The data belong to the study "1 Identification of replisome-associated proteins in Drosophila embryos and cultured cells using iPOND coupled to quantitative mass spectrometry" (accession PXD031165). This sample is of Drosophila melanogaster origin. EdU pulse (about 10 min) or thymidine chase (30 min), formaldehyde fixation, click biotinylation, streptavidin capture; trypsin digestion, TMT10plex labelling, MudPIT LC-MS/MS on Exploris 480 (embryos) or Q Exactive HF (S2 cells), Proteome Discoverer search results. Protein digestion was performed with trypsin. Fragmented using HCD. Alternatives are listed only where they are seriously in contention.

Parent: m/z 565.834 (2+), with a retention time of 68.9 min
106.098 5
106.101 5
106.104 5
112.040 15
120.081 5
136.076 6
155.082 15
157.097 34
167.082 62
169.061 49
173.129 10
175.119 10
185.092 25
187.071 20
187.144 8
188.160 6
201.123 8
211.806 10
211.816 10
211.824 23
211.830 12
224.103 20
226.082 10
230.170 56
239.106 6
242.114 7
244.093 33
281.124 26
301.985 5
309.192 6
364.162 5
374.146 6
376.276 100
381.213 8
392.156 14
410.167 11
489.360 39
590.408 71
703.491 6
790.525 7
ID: [Acetyl]-SGGPSITIK[TMT6plex] - 99%
Molecular formula: C47[13C]4H88N11[15N]O16
Calculated monoisotopic mass: 1129.6546 Da
Cleavages seen: 7 of 8
Source protein: histone acetyltransferase (Gcn5, O76216)
Position in protein: 2-10
Observed mass: 1129.653 Da
Peak labels:
106.098 5 n/a
106.101 5 n/a
106.104 5 n/a
112.040 15 n/a
120.081 5 n/a
136.076 6 n/a
155.082 15 internal GP
157.097 34 internal PS-CO
167.082 62 internal PS-H2O
169.061 49 b2-H2O
173.129 10 internal SI-CO
175.119 10 n/a
185.092 25 internal PS
187.071 20 b2
187.144 8 n/a
188.160 6 n/a
201.123 8 internal SI
211.806 10 n/a
211.816 10 n/a
211.824 23 n/a
211.830 12 n/a
224.103 20 internal GPS-H2O
226.082 10 b3-H2O
230.170 56 cleaved tag
239.106 6 n/a
242.114 7 internal GPS
244.093 33 b3
281.124 26 n/a
301.985 5 n/a
309.192 6 n/a
364.162 5 n/a
374.146 6 n/a
376.276 100 y1
381.213 8 n/a
392.156 14 n/a
410.167 11 b5-H2O
489.360 39 y2
590.408 71 y3
703.491 6 y4
790.525 7 y5